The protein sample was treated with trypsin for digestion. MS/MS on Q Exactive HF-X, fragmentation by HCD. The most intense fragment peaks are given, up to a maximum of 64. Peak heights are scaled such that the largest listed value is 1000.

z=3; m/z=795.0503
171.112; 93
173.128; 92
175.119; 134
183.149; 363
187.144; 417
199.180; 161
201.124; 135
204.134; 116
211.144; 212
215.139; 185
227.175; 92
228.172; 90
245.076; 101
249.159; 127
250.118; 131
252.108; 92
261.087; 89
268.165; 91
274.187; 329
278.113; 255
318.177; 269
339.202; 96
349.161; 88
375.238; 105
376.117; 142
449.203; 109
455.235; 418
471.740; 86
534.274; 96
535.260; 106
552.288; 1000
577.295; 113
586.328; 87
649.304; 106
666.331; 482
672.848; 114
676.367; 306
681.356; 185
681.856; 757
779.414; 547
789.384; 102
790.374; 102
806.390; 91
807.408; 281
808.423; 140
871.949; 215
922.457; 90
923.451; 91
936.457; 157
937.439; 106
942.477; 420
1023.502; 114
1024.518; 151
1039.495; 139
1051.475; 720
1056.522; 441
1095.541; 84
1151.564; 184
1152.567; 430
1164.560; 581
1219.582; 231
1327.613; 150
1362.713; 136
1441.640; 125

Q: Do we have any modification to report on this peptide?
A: None.

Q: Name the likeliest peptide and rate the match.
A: {"KVFSDVMEDLYNYINPHNGK": "99%"}

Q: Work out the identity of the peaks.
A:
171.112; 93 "?"
173.128; 92 "?"
175.119; 134 "?"
183.149; 363 "?"
187.144; 417 "?"
199.180; 161 "?"
201.124; 135 "?"
204.134; 116 "y2+"
211.144; 212 "b2-NH3+"
215.139; 185 "?"
227.175; 92 "?"
228.172; 90 "b2+"
245.076; 101 "internal ED"
249.159; 127 "?"
250.118; 131 "internal YN-CO"
252.108; 92 "internal HN"
261.087; 89 "internal ME"
268.165; 91 "?"
274.187; 329 "?"
278.113; 255 "internal YN"
318.177; 269 "y3+"
339.202; 96 "?"
349.161; 88 "internal NPH"
375.238; 105 "b3+"
376.117; 142 "internal MED"
449.203; 109 "internal VFSD"
455.235; 418 "y4+"
471.740; 86 "y8++"
534.274; 96 "?"
535.260; 106 "y5-NH3+"
552.288; 1000 "y5+"
577.295; 113 "b5+"
586.328; 87 "?"
649.304; 106 "y6-NH3+"
666.331; 482 "y6+"
672.848; 114 "?"
676.367; 306 "b6+"
681.356; 185 "?"
681.856; 757 "?"
779.414; 547 "y7+"
789.384; 102 "?"
790.374; 102 "b7-NH3+"
806.390; 91 "?"
807.408; 281 "b7+"
808.423; 140 "?"
871.949; 215 "?"
922.457; 90 "?"
923.451; 91 "?"
936.457; 157 "b8+"
937.439; 106 "?"
942.477; 420 "y8+"
1023.502; 114 "?"
1024.518; 151 "?"
1039.495; 139 "y9-NH3+"
1051.475; 720 "b9+"
1056.522; 441 "y9+"
1095.541; 84 "?"
1151.564; 184 "?"
1152.567; 430 "?"
1164.560; 581 "b10+"
1219.582; 231 "y10+"
1327.613; 150 "b11+"
1362.713; 136 "?"
1441.640; 125 "?"

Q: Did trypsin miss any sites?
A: missed=1; after K1.

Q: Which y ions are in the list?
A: y2, y3, y4, y5, y6, y7, y8, y9 and y10.

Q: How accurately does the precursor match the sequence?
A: Expected m/z 795.0511; deviation -1.0 ppm.

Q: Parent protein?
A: Ribonucleoside-diphosphate reductase large subunit (RRM1, P23921), residues 92 to 111.